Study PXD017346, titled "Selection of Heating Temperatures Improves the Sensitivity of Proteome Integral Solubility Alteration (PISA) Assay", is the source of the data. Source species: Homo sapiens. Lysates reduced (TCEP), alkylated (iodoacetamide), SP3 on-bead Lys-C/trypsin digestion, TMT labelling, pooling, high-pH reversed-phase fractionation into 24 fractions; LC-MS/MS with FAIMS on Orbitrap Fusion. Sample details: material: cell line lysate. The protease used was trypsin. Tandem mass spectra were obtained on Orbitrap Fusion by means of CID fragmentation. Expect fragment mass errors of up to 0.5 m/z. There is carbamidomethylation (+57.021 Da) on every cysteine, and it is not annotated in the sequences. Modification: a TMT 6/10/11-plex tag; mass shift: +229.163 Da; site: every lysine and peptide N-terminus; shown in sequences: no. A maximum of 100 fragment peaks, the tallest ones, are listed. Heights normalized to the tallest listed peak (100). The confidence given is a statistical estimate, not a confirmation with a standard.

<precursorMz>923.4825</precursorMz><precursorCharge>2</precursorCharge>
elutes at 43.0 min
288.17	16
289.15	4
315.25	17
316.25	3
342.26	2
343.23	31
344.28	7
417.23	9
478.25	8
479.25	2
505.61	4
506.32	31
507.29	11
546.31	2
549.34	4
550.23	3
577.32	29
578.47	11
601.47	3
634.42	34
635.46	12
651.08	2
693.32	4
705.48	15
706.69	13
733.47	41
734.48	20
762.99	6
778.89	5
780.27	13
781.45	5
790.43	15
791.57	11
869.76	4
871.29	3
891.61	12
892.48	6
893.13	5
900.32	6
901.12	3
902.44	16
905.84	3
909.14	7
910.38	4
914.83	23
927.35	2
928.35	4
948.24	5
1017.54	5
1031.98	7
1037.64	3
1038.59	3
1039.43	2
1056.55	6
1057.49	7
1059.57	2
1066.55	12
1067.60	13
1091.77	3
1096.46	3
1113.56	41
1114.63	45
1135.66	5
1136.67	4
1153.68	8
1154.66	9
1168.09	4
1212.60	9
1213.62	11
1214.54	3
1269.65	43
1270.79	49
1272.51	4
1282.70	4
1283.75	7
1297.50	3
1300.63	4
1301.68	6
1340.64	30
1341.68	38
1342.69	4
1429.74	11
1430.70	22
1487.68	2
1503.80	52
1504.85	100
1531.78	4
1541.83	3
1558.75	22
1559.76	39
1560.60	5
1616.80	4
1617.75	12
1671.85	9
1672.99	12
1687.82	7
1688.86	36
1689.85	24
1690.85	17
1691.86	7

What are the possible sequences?
* IYAGVGEFSFEEIR [99%]

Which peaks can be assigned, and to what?
ion	m/z
y_13	1503.80
y_11	1269.65
b_5	733.47
y_9	1113.56
b_4	634.42
b_2	506.32
b_1	343.23
y_12	1340.64
b_3	577.32
b_12	1558.75
b_5 iso1	734.48
a_1	315.25
y_2	288.17
a_5	705.48
b_6	790.43
y_6	780.27
b_8	1066.55
b_3 iso1	578.47
b_11	1429.74
b_2 iso1	507.29
y_10	1212.60
b_13	1671.85
y_3	417.23
a_2	478.25
b_9	1153.68
y_8	1056.55
b_9-H2O	1135.66
y_6 iso1	781.45
y_5	693.32
a_3	549.34
b_10-H2O	1282.70
b_10	1300.63
b_9-H2O iso1	1136.67
y_9-NH3	1096.46
y_4	546.31